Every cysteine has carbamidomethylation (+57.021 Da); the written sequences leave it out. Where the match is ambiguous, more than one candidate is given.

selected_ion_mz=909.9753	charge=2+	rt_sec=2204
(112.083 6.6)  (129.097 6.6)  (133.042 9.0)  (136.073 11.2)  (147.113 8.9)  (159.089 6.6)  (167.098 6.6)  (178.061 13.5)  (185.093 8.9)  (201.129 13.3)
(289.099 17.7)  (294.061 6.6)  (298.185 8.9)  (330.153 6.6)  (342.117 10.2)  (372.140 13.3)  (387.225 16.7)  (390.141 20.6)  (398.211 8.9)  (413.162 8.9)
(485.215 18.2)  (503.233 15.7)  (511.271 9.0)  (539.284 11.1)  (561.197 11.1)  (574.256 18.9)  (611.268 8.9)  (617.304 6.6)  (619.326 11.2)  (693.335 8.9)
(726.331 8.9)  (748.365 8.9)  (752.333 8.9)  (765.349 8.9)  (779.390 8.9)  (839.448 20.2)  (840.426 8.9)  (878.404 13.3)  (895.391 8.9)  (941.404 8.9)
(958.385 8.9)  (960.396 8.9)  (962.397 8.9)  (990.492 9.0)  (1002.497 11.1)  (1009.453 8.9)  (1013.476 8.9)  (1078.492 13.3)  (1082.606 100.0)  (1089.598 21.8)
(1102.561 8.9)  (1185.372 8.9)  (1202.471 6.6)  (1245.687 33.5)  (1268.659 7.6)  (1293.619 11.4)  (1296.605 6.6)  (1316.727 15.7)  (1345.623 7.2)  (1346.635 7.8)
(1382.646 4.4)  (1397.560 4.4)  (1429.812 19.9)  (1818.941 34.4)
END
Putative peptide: CQTLAYPEAVLLTDPK
Confidence: 90%
PTMs: only the fixed ones; Monoisotopic mass: 1817.9233 Da; Error: +7.0 ppm; Share of listed intensity explained: 40%; Bond coverage: 6 of 15; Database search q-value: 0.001; Protein: rhamnogalacturonan endolyase (E5676_scaffold455G005450, A0A5D3E6J1); Organism: Cucumis melo; Order taken from the database: C1-Q2, P7-P15
Peak identities: 1082.606 y10, 1818.941 parent, 1245.687 y11, 390.141 b3, 1429.812 y13, 574.256 b5, 485.215 b4-H2O, 289.099 b2, 503.233 b4, 1316.727 y12, 372.140 b3-H2O, 133.042 a1, 147.113 y1

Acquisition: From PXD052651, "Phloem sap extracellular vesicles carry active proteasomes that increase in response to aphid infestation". The sample comes from Cucumis melo var. momordica. Conditions of this sample: material: phloem sap extracellular vesicles. Enzymatic digestion was performed using trypsin. Mass spectrometer used: TripleTOF 5600.